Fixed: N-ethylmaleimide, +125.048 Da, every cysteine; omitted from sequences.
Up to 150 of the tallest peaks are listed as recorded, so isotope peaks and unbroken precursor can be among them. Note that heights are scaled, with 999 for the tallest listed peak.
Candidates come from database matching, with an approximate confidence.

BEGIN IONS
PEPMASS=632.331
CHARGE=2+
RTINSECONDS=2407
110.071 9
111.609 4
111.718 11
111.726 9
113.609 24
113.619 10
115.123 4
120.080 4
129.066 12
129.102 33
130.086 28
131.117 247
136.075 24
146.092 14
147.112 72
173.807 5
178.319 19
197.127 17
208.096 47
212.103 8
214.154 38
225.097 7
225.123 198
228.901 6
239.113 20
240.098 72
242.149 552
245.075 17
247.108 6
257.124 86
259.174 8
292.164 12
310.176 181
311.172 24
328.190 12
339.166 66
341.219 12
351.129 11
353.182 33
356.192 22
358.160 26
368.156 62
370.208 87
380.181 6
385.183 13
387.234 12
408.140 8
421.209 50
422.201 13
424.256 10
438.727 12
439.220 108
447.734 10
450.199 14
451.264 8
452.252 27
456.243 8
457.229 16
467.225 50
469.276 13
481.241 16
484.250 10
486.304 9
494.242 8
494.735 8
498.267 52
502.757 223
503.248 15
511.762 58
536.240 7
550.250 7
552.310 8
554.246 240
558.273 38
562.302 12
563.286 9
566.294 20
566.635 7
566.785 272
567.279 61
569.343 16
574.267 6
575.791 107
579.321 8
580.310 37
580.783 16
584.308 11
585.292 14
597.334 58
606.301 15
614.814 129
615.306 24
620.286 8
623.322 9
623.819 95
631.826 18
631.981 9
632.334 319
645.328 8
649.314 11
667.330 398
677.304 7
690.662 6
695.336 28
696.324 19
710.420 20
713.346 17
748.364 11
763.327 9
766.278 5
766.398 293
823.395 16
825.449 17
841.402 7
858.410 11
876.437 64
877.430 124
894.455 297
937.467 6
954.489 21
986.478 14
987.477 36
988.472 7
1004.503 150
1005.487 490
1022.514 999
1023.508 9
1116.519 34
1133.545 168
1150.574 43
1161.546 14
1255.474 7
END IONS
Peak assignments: 147.112 -> y1+ | 310.176 -> y2+ | 439.220 -> y3+ | 554.246 -> y4+ | 667.330 -> y5+ | 766.398 -> y6+ | 894.455 -> y7+ | 447.734 -> y7++ | 1022.514 -> y8+ | 511.762 -> y8++ | 1150.574 -> y9+ | 575.791 -> y9++ | 242.149 -> b2+ | 370.208 -> b3+ | 498.267 -> b4+ | 597.334 -> b5+ | 710.420 -> b6+ | 825.449 -> b7+ | 954.489 -> b8+ | 129.102 -> y1-H2O+ | 130.086 -> y1-NH3+ | 292.164 -> y2-H2O+ | 421.209 -> y3-H2O+ | 536.240 -> y4-H2O+ | 649.314 -> y5-H2O+ | 877.430 -> y7-NH3+ | 438.727 -> y7-H2O++ | 1004.503 -> y8-H2O+ | 1005.487 -> y8-NH3+ | 502.757 -> y8-H2O++ | 503.248 -> y8-NH3++ | 1133.545 -> y9-NH3+ | 566.785 -> y9-H2O++ | 567.279 -> y9-NH3++ | 225.123 -> b2-NH3+ | 353.182 -> b3-NH3+ | 481.241 -> b4-NH3+ | 579.321 -> b5-H2O+ | 580.310 -> b5-NH3+ | 937.467 -> b8-NH3+ | 214.154 -> a2+ | 569.343 -> a5+ | 623.322 -> prec-H2O++ | 623.819 -> prec-NH3++ | 632.334 -> prec++ | 245.075 -> internal DE | 257.124 -> internal QQ | 341.219 -> internal QVL | 356.192 -> internal QQV | 358.160 -> internal LDE | 385.183 -> internal QQQ | 408.140 -> internal DEY | 456.243 -> internal QVLD | 457.229 -> internal VLDE | 469.276 -> internal QQVL | 484.250 -> internal QQQV | 136.075 -> Y immonium | 1023.508 -> y8+ isotope
Candidate sequences: {"LQQQVLDEYK": "99%"}
Modifications: none; Molecular formula: C56H90N14O19; Intensity explained: 80%; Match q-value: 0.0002

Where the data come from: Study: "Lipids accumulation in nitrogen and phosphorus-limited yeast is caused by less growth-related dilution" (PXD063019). Species listed for the study: Yarrowia lipolytica and Rhodotorula toruloides. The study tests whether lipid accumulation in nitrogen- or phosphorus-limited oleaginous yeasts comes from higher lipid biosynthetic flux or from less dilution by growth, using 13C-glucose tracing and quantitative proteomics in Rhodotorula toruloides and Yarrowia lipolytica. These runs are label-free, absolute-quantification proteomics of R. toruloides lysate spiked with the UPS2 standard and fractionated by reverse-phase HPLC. The sample: strain: IFO0880; material: cells; method: label-free data-dependent acquisition, Orbitrap Fusion Lumos. Proteins were proteolysed with trypsin. Fragmentation: HCD.